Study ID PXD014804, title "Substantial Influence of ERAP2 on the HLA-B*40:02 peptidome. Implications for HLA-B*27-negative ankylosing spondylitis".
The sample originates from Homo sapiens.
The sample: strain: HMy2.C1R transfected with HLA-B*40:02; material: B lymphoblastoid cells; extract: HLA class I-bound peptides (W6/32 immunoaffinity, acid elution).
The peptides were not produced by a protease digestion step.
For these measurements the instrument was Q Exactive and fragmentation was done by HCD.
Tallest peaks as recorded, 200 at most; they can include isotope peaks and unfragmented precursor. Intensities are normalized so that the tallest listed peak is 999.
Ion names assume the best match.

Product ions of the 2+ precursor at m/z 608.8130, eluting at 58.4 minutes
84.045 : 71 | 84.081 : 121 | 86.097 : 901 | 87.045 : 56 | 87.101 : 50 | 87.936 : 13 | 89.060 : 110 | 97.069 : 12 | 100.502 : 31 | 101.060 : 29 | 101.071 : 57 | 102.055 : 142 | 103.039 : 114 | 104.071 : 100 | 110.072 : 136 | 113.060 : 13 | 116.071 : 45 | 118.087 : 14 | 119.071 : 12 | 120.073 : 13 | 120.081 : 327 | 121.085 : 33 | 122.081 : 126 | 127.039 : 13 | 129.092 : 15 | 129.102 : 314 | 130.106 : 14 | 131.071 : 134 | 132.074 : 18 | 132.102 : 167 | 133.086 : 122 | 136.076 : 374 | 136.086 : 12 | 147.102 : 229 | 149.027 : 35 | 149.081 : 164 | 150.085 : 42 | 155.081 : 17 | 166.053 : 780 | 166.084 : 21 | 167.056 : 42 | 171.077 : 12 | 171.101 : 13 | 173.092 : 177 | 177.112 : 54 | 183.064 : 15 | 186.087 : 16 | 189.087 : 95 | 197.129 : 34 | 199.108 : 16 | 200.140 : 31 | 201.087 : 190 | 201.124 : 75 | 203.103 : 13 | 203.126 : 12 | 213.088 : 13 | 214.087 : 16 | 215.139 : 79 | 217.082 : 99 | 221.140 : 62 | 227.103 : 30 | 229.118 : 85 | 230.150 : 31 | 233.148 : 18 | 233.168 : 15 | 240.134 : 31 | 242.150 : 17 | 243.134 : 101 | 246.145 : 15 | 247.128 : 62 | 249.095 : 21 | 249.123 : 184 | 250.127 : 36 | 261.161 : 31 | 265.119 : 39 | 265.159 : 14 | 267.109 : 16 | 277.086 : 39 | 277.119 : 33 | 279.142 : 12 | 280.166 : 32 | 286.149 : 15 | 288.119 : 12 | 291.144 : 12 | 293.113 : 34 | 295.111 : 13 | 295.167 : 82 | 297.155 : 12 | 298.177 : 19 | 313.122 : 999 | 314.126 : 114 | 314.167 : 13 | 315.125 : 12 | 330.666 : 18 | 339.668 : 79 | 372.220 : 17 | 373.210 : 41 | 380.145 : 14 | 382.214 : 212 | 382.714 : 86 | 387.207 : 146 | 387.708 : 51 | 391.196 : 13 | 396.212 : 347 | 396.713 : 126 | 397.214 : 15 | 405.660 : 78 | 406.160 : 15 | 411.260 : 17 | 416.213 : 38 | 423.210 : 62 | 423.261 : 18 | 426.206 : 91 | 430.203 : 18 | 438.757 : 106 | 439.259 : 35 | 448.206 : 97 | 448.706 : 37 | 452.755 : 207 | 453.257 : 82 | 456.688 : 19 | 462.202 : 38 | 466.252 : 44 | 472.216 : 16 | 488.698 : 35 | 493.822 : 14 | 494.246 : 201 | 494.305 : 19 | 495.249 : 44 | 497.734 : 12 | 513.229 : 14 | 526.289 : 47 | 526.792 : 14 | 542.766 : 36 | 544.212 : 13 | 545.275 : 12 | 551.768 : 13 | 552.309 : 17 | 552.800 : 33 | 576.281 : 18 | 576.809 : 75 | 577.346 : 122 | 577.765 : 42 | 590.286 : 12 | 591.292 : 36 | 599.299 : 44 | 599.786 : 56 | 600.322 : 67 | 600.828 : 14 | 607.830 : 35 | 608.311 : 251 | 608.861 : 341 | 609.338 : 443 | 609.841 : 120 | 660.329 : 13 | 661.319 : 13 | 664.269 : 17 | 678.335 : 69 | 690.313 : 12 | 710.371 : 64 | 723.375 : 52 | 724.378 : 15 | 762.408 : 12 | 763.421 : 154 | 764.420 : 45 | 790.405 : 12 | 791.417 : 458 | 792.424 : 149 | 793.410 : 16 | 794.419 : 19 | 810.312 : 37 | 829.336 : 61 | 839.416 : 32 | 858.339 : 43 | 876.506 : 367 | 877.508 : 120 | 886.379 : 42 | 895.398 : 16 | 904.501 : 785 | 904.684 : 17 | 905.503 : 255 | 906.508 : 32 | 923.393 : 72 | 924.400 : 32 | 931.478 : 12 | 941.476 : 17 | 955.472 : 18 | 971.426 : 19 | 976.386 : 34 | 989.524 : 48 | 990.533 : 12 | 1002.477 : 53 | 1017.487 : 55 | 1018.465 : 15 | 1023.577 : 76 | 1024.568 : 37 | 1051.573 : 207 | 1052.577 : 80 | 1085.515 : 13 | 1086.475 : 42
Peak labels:
166.053 → y1
313.122 → y2
426.206 → y3
723.375 → y6
794.419 → y7
931.478 → y8
286.149 → b2
423.210 → b3
494.246 → b4
678.335 → b6
339.668 → b6^2
791.417 → b7
396.212 → b7^2
904.501 → b8
452.755 → b8^2
1051.573 → b9
526.289 → b9^2
249.123 → y2-CH4SO
295.111 → y2-H2O
330.666 → b6-H2O^2
387.207 → b7-H2O^2
466.252 → a4
763.421 → a7
876.506 → a8
1023.577 → a9
576.809 → precursor-CH4SO^2
201.124 → int SI
261.161 → int IF
267.109 → int EH
280.166 → int PSI-H2O
298.177 → int PSI
411.260 → int PSII
84.045 → imm E-H2O
86.097 → imm L/I
102.055 → imm E
110.072 → imm H
120.081 → imm F
87.101 → imm L/I iso1
121.085 → imm F iso1
167.056 → y1 iso1
250.127 → y2-CH4SO iso1
314.126 → y2 iso1
387.708 → b7-H2O^2 iso1
396.713 → b7^2 iso1
397.214 → b7^2 iso2
453.257 → b8^2 iso1
495.249 → b4 iso1
526.792 → b9^2 iso1
724.378 → y6 iso1
764.420 → a7 iso1
792.424 → b7 iso1
877.508 → a8 iso1
905.503 → b8 iso1
906.508 → b8 iso2
1052.577 → b9 iso1
Call: REHAPSIIFM[Oxidation]
Assignment confidence: 99%
Alternative assignments: none
PTMs: oxidation on M10
Molecular formula: C54H85N15O15S
Error: +3.6 ppm
Backbone bonds with an ion: 7 of 9
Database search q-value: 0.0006
Protein match: 26S proteasome regulatory subunit 8 (PSMC5, P62195)
Taxon: Homo sapiens